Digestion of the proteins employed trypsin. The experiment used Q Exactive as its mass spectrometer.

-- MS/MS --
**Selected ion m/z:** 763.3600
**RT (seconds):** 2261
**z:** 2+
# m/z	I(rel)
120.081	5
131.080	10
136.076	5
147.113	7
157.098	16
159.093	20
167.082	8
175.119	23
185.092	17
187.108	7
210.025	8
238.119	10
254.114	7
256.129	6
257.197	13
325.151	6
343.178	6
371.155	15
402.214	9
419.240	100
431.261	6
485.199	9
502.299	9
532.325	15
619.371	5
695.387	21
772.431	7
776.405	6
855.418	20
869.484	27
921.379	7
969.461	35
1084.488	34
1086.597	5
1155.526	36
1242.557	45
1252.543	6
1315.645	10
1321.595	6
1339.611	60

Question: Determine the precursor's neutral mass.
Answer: 1524.705 Da = 2 × (m/z − 1.00728).

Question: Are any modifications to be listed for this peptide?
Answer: Yes, it carries carbamidomethylation on C8.

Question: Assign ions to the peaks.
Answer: 120.08 = immonium F; 136.08 = immonium Y; 157.10 = int SP-CO; 167.08 = int SP-H2O; 175.12 = y1; 185.09 = int SP; 187.11 = b2; 238.12 = int PSA-H2O; 256.13 = int PSA; 371.16 = int PSAD; 402.21 = y3-NH3; 419.24 = y3; 485.20 = int PSADN; 532.33 = y4; 695.39 = y5; 855.42 = y6; 969.46 = y7; 1084.49 = y8; 1155.53 = y9; 1242.56 = y10; 1321.60 = y11-H2O; 1339.61 = y11

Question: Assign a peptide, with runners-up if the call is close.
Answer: VSPSADNC(cam)YIPFR
Conf.: almost certain

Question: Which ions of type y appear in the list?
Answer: y1, y3, y4, y5, y6, y7, y8, y9, y10 and y11.

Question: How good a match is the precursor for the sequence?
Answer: Calculation gives m/z 763.3588, hence an error of +1.5 ppm.

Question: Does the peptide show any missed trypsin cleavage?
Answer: Zero missed sites.

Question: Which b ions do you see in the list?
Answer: b2.